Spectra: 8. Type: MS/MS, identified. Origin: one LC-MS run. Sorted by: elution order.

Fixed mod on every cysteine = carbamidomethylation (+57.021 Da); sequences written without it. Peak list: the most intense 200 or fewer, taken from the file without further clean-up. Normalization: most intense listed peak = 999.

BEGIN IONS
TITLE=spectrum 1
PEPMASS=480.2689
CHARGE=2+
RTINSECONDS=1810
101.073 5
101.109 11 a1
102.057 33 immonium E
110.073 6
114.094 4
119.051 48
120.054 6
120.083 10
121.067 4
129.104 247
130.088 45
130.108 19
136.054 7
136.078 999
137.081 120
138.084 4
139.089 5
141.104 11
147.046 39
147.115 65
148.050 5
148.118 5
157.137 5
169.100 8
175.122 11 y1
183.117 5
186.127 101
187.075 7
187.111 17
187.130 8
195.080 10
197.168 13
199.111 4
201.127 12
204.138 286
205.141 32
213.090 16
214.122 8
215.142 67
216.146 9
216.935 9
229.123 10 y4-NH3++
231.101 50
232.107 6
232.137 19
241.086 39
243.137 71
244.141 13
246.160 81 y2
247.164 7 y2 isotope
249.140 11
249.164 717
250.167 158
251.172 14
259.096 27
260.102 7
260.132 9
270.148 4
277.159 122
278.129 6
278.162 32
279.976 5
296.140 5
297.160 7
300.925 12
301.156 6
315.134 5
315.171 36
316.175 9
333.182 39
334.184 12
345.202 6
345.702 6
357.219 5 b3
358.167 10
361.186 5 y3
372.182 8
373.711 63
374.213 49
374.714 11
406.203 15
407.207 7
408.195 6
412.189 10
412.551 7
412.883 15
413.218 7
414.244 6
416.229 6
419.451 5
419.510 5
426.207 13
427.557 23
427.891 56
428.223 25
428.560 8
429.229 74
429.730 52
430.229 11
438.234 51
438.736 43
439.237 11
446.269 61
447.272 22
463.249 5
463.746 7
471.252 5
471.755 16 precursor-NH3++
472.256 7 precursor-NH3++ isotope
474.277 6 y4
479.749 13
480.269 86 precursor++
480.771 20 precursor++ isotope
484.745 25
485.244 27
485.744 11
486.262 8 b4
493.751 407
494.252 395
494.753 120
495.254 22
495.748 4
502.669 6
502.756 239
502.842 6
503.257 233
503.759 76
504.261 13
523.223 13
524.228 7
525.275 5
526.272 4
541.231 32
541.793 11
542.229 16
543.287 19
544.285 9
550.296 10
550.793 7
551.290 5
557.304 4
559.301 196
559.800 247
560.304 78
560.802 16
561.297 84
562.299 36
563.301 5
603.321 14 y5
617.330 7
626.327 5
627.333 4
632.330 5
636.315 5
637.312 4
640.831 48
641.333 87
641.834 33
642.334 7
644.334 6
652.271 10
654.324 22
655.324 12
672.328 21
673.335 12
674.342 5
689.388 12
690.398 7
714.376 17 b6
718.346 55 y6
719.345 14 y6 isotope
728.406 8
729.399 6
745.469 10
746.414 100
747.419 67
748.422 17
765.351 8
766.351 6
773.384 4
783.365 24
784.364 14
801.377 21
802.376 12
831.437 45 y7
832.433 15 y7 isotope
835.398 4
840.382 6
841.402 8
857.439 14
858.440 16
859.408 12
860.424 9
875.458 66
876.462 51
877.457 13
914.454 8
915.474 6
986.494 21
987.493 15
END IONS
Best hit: KLDELDAR
Reliability: 90%
Precursor mass error: +15.5 ppm; Share of listed intensity explained: 6%; Neutral mass: 958.523 Da

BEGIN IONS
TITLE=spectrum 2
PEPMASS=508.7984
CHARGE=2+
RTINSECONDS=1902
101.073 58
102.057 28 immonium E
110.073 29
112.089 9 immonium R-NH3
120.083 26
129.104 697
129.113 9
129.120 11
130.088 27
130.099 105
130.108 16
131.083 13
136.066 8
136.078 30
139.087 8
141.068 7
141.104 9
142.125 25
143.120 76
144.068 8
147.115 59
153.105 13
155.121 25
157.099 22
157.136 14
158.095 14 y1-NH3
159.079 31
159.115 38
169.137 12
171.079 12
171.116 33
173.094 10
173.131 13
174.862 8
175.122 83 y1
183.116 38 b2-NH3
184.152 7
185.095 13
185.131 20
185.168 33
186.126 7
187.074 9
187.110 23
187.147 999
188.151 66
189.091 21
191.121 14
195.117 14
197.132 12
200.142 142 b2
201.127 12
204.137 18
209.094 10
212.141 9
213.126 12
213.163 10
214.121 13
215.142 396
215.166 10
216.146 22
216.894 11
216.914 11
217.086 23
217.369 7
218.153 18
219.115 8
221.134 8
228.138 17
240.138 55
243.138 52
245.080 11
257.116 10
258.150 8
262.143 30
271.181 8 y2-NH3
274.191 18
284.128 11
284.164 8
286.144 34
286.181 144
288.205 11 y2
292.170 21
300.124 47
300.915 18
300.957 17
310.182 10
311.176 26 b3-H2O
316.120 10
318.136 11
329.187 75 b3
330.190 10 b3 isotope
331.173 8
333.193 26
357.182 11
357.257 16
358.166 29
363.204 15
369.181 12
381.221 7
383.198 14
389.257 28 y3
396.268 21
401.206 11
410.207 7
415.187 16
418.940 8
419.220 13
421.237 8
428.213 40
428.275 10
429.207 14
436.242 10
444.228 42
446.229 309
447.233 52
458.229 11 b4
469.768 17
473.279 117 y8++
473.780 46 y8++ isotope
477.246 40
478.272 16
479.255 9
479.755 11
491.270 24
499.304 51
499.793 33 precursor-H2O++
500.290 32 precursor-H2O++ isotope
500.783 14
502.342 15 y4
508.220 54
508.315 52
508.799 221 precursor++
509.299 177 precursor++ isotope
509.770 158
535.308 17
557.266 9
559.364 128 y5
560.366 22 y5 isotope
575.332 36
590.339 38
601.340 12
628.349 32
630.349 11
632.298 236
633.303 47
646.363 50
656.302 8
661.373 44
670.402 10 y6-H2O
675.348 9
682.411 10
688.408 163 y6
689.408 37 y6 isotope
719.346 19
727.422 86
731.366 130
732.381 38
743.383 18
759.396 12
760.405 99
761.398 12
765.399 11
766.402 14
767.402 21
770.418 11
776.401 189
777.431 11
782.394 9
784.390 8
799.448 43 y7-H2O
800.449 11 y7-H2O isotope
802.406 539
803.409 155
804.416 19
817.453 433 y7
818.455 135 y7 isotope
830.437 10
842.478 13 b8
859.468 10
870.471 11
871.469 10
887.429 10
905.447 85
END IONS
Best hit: AKEEGLTLR
Reliability: 99%
Precursor mass error: +15.8 ppm; Share of listed intensity explained: 23%; Neutral mass: 1015.582 Da
Apparently also in the isolation window: IEDALNSTR, 2+, precursor 509.77. Ions: 243.138 [b2] | 358.166 [b3] | 363.204 [y3] | 429.207 [b4] | 477.246 [y4] | 590.339 [y5] | 661.373 [y6] | 776.401 [y7] | 905.447 [y8]

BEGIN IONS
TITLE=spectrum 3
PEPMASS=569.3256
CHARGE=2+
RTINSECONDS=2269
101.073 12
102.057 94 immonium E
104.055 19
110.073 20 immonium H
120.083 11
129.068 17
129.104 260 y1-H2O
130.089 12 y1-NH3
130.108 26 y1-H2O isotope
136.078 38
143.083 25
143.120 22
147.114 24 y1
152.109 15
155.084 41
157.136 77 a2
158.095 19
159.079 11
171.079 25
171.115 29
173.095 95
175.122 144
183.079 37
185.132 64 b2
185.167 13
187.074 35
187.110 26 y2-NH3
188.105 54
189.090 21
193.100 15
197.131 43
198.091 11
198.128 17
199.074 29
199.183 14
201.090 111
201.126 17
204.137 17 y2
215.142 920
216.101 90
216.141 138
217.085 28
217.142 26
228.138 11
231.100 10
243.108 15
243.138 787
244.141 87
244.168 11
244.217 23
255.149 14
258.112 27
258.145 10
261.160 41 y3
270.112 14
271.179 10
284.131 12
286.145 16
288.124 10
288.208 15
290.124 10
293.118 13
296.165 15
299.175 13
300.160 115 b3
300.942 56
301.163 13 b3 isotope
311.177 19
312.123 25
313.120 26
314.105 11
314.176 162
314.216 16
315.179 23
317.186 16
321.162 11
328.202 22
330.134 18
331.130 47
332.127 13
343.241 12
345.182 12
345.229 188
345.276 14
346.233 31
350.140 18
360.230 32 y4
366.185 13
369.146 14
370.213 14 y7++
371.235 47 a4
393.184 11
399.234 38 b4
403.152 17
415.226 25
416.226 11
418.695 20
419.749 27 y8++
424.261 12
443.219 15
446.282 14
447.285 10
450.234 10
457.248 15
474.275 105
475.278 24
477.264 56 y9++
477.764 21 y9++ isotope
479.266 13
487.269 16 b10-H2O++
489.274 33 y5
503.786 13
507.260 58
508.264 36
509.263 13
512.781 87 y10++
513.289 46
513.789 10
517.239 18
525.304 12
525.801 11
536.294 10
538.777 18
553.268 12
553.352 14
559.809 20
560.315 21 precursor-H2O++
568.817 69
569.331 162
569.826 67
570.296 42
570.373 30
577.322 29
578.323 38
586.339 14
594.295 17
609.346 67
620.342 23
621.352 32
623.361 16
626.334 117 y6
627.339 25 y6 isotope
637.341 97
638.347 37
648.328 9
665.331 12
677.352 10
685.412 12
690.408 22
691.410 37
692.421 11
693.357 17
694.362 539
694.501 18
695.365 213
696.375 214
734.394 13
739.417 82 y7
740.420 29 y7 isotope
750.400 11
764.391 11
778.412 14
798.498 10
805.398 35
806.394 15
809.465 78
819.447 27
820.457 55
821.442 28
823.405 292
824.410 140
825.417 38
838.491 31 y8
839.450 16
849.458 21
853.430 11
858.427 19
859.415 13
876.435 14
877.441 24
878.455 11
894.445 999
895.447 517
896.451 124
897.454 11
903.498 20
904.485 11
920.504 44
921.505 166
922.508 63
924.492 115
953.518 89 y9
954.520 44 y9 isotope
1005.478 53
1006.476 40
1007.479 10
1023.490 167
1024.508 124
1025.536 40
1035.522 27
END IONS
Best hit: IADVIHEVGGK
Reliability: 90%
Precursor mass error: +15.5 ppm; Share of listed intensity explained: 14%; Protein: Probable glycine dehydrogenase (decarboxylating) subunit 2 (gcvPB, A0A2X0QD22); Neutral mass: 1136.637 Da
Apparently also in the isolation window: LEAEGYEGIR, 2+, precursor 568.79. Ions: 175.122 [y1] | 243.138 [b2] | 288.208 [y2] | 314.176 [b3] | 345.229 [y3] | 443.219 [b4] | 474.275 [y4] | 637.341 [y5] | 694.362 [y6] | 823.405 [y7] | 894.445 [y8] | 1023.490 [y9]

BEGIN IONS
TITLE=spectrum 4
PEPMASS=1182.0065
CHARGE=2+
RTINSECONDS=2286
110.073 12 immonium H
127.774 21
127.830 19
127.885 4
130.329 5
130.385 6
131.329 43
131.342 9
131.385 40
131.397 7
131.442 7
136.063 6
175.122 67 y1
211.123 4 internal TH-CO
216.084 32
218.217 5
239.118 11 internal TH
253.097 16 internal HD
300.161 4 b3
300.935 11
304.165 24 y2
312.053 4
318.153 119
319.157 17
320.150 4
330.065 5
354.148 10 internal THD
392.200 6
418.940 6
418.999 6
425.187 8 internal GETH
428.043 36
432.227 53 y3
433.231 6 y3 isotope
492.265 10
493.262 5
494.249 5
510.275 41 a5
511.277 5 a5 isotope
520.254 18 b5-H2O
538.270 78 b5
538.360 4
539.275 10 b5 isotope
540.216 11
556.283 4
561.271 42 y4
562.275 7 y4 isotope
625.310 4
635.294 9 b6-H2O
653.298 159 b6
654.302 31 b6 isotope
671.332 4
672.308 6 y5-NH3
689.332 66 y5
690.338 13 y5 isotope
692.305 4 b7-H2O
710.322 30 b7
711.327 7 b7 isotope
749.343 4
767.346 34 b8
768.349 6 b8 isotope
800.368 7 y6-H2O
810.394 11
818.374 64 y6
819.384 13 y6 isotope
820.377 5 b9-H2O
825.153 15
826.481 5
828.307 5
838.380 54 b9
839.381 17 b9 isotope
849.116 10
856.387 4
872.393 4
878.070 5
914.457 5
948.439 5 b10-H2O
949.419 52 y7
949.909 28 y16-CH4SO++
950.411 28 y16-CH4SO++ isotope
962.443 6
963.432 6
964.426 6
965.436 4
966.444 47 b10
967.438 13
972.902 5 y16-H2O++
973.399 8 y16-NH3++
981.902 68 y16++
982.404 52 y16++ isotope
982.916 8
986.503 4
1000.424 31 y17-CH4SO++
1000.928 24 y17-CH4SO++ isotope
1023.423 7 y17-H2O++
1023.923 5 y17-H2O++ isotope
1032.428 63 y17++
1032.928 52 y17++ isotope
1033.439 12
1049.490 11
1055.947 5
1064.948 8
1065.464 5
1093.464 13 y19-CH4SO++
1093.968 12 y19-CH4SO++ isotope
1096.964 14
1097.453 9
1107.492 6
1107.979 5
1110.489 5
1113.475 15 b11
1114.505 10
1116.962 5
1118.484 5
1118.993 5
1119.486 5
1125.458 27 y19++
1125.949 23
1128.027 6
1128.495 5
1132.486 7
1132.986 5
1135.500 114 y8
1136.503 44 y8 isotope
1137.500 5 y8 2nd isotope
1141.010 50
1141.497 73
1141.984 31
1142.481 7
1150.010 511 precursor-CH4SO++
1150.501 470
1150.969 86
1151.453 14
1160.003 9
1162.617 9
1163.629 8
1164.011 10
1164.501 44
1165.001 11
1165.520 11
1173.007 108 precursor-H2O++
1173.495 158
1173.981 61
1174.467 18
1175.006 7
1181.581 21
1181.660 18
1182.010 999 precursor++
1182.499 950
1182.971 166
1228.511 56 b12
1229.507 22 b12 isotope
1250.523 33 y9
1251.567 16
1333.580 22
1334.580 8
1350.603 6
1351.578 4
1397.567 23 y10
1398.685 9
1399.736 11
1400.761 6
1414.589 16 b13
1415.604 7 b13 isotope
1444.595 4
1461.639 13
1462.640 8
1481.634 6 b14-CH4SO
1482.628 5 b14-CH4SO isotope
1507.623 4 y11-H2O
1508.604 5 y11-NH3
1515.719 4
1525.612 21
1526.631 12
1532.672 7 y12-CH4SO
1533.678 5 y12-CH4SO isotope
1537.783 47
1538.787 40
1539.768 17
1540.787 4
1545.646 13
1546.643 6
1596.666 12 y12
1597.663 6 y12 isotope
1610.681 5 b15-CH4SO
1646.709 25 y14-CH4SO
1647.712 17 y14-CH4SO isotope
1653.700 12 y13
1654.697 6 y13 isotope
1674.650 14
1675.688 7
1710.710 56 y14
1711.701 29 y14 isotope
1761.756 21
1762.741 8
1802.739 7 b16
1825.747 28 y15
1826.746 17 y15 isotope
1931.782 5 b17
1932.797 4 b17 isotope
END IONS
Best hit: IGETHDGGAQM(+15.99)DWMEQEQER
Reliability: 99%
Precursor mass error: +16.7 ppm; Share of listed intensity explained: 53%; Protein: Elongation factor G (fusA, A0A1D2JVD7); Neutral mass: 2361.998 Da

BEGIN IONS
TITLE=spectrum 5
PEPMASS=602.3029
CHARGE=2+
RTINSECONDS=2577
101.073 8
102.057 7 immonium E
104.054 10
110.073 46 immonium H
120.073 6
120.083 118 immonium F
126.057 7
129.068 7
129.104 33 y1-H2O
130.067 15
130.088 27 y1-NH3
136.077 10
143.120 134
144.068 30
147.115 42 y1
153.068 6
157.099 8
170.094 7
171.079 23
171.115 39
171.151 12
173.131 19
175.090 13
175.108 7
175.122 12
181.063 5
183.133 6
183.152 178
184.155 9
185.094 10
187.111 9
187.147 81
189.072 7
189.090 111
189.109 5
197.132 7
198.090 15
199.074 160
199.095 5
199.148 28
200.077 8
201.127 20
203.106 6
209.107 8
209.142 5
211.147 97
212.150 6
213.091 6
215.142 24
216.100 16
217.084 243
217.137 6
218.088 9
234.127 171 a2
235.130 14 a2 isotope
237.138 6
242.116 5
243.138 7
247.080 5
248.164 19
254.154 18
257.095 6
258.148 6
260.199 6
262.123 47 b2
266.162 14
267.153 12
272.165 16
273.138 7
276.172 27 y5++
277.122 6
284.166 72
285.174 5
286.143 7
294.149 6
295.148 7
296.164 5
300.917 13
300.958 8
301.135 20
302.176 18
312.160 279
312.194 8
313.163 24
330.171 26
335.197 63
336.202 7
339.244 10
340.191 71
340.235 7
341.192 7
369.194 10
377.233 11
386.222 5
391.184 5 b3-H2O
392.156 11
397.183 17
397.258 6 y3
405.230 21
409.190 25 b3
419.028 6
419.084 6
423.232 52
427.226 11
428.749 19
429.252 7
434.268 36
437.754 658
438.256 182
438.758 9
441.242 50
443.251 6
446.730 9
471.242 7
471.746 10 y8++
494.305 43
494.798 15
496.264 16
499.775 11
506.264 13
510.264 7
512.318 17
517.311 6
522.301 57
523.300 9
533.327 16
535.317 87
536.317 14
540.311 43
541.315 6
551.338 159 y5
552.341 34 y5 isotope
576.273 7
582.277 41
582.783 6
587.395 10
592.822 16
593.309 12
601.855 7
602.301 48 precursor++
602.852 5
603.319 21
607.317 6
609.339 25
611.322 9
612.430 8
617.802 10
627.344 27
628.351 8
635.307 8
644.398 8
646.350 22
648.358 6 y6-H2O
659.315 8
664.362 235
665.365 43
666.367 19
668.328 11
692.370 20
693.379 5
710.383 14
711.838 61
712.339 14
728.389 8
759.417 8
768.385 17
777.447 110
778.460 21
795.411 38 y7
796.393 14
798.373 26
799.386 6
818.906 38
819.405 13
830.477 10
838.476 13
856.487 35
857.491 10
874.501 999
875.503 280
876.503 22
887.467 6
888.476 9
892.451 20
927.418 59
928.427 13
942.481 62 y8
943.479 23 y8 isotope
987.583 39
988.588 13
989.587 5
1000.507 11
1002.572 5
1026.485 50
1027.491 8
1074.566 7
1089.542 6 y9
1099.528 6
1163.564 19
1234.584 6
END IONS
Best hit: NFFEDPGLHK
Reliability: 90%
Precursor mass error: +16.0 ppm; Share of listed intensity explained: 13%; Protein: Uracil permease (pyrP, A0A1D2LDV1); Neutral mass: 1202.591 Da
Apparently also in the isolation window: DTIPIETVSTK, 2+, precursor 602.34. Ions: 217.084 [b2] | 248.164 [y2] | 330.171 [b3] | 335.197 [y3] | 427.226 [b4] | 434.268 [y4] | 535.317 [y5] | 540.311 [b5] | 664.362 [y6] | 777.447 [y7] | 874.501 [y8] | 987.583 [y9]

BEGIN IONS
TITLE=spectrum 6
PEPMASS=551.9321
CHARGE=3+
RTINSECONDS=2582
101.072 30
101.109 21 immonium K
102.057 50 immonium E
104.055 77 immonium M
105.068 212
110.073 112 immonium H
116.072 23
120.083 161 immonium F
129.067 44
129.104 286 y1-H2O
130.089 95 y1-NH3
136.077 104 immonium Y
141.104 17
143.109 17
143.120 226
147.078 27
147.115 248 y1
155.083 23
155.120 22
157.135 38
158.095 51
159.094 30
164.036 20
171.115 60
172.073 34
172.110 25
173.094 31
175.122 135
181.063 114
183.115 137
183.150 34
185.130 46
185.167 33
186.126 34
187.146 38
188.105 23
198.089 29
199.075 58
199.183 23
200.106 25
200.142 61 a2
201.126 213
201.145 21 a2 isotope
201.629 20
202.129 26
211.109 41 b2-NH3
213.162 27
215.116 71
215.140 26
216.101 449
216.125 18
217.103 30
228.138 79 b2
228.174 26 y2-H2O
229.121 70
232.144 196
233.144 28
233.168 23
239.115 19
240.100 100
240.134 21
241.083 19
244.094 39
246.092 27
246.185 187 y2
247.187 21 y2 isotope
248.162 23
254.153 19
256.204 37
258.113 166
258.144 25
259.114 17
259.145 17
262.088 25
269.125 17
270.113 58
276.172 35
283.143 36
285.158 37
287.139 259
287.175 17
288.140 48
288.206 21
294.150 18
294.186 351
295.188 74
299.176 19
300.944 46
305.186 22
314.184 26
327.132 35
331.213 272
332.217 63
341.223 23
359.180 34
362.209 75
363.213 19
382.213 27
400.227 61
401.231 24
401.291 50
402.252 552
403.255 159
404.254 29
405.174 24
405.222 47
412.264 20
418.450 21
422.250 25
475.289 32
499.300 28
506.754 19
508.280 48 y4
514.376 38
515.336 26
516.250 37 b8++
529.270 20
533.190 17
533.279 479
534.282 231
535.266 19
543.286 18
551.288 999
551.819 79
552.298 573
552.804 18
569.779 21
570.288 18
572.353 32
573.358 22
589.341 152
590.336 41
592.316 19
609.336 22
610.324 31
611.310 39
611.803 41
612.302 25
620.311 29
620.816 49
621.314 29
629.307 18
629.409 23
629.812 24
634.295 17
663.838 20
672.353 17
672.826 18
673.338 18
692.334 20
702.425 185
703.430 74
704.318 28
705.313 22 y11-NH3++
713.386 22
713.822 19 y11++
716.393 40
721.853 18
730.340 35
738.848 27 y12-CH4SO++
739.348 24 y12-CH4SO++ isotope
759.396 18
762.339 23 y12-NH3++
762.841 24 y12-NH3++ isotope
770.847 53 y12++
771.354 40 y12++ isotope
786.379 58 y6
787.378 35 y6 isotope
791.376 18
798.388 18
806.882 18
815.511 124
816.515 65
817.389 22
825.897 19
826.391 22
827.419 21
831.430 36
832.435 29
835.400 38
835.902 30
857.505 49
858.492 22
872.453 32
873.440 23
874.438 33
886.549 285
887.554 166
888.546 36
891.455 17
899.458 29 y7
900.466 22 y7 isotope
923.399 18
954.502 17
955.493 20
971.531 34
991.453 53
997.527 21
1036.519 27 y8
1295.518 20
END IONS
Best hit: INENM(+15.99)HIYDFDVK
Reliability: 99%
Precursor mass error: +14.5 ppm; Share of listed intensity explained: 16%; Protein: Chromosome partition protein Smc (smc, A0A2X0QQ28); Neutral mass: 1652.774 Da

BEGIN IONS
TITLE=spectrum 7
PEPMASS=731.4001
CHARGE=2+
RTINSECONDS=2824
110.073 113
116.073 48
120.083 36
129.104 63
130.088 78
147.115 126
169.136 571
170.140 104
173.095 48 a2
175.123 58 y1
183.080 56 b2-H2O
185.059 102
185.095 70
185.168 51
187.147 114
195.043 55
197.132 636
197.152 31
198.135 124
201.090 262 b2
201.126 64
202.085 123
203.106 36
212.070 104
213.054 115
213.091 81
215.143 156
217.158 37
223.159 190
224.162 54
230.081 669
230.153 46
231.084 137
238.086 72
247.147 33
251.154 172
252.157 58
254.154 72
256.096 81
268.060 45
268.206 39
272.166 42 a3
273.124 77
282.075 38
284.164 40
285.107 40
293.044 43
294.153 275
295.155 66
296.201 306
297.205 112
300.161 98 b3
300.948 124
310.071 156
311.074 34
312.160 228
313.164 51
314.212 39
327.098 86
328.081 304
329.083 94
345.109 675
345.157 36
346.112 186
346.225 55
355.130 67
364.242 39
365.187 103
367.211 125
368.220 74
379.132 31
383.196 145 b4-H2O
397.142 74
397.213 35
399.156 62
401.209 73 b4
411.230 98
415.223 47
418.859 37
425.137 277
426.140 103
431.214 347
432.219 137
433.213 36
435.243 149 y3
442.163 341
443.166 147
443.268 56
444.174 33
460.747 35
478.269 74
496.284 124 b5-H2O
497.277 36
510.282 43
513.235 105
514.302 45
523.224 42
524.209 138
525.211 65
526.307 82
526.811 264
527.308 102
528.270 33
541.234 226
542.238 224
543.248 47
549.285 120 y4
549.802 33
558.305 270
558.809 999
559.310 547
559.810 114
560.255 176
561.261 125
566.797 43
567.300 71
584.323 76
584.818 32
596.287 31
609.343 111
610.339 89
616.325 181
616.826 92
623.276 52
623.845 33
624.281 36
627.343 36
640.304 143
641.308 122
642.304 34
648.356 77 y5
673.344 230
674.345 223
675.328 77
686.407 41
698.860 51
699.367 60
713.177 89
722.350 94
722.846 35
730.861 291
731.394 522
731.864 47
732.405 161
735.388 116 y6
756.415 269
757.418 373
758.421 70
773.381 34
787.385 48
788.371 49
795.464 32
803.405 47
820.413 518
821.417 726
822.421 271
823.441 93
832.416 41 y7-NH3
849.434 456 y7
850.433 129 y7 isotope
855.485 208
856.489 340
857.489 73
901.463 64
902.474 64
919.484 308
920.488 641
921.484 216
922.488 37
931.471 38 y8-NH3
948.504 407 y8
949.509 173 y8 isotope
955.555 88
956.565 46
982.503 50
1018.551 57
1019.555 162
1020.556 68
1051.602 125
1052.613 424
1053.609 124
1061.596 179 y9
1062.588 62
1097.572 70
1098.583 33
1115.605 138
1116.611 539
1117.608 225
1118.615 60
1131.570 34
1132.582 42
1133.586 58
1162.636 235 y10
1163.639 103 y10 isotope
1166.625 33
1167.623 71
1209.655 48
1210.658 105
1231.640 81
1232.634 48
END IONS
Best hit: EAVTLVNSVNPYR
Reliability: 90%
Precursor mass error: +15.9 ppm; Share of listed intensity explained: 11%; Neutral mass: 1460.786 Da
Apparently also in the isolation window: DNDPVVFLEHM(+15.99)K, 2+, precursor 730.36. Ions: 147.115 [y1] | 230.081 [b2] | 294.153 [y2] | 345.109 [b3] | 431.214 [y3] | 442.163 [b4] | 541.234 [b5] | 560.255 [y4] | 640.304 [b6] | 673.344 [y5] | 820.413 [y6] | 919.484 [y7] | 1018.551 [y8] | 1115.605 [y9]

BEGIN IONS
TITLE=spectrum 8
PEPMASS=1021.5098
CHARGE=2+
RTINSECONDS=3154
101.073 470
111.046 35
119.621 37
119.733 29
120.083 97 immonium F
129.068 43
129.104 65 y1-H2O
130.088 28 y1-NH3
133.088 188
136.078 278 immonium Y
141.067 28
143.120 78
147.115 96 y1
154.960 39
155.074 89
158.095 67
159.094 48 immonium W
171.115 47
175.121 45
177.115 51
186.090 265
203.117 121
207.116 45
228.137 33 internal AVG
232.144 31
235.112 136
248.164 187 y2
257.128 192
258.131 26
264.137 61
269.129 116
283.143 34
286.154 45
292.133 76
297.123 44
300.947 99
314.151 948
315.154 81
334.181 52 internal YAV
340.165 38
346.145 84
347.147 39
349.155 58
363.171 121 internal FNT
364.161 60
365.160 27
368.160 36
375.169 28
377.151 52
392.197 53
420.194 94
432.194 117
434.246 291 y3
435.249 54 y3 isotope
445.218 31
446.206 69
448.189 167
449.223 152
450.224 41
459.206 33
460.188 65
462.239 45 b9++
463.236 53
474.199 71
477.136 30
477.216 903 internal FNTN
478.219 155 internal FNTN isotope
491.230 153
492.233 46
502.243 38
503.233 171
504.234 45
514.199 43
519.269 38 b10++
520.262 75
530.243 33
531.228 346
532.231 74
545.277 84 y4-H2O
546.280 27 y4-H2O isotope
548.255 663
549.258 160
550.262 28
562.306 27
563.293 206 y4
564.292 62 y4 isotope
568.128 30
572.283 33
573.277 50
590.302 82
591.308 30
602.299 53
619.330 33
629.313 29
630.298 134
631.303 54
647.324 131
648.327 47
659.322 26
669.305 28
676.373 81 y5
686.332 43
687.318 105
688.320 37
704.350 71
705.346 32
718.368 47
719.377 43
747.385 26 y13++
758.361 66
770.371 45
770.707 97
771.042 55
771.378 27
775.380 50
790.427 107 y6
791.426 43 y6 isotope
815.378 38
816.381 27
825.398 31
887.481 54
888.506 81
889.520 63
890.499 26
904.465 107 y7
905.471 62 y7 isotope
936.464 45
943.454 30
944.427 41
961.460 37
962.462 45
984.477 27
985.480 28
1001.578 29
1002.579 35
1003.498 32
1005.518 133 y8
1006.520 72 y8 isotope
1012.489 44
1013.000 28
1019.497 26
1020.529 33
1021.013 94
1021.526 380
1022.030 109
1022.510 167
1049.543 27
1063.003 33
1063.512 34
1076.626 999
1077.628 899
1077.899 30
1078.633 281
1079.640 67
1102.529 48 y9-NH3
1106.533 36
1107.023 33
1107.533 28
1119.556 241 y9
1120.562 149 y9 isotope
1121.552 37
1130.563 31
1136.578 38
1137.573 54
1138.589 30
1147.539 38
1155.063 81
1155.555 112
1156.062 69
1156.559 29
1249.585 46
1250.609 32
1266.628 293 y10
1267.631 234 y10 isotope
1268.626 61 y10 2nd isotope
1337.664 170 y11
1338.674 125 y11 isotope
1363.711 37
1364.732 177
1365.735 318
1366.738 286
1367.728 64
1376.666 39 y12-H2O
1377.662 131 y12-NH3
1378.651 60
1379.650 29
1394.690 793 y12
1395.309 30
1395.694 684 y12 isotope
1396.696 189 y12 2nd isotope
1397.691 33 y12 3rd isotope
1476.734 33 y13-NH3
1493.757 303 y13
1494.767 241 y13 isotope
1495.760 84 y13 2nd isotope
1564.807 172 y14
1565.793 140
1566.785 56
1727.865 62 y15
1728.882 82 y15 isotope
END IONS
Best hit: EGKYAVGAFNTNNLEWTK
Reliability: 90%
Precursor mass error: +7.1 ppm; Share of listed intensity explained: 35%; Protein: Fructose-1,6-bisphosphate aldolase, class II (fba, A0A2R7ZQQ4); Neutral mass: 2041.005 Da

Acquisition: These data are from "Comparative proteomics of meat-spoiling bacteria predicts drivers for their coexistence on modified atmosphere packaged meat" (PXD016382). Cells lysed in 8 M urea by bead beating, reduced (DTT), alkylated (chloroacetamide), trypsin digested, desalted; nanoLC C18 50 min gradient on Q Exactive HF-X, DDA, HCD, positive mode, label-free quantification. Sample details: material: bacterial cells; medium: meat simulation medium; time: exponential growth phase. The proteins were cleaved with trypsin. For these measurements the instrument was Q Exactive HF-X and fragmentation was done by HCD.